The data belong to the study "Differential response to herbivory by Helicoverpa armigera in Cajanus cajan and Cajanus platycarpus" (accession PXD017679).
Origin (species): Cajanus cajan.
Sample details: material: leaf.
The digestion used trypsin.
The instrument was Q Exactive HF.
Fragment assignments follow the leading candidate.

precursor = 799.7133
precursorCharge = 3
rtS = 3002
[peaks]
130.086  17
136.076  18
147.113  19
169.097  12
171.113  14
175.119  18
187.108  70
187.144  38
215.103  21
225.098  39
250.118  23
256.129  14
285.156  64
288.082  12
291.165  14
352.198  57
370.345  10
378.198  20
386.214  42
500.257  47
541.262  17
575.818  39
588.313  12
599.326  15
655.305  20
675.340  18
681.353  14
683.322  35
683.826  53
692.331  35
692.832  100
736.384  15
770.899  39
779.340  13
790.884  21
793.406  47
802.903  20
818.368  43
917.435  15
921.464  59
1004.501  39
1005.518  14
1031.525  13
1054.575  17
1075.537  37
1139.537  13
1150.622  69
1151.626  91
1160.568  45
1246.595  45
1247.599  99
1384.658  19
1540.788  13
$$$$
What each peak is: 175.119 = y1, 386.214 = y3, 500.257 = y4, 599.326 = y5, 736.384 = y6, 793.406 = y7, 921.464 = y9, 1139.537 = y11, 675.340 = y13++, 802.903 = y16++, 215.103 = b2, 1004.501 = y10-CH4SO, 1075.537 = y11-CH4SO, 1540.788 = y16-CH4SO, 770.899 = y16-CH4SO++, 187.108 = a2, 256.129 = int. PAS, 288.082 = int. GDD, 136.076 = imm. Y
Ranking:
#1 DVGDDYKPASPLAM(ox)GAGHVNPNR (99%)
Explained intensity: 32%
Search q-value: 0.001
Protein: Subtilisin-like protease (KK1_002088, A0A151SM62)
Taxon: Cajanus cajan
Order not fixed by the main ion series: D1-V2, G3-K7, P8-S10, P11-L12, A13-M14, G15-A16, P21-N22
Another precursor seems to contribute: TLHSELVYNYSGSK, charge 2, m/z 799.40; its peaks: 147.113 = y1, 291.165 = y3, 352.198 = b3, 378.198 = y4, 541.262 = y5, 655.305 = y6, 681.353 = b6, 818.368 = y7, 917.435 = y8, 1246.595 = y11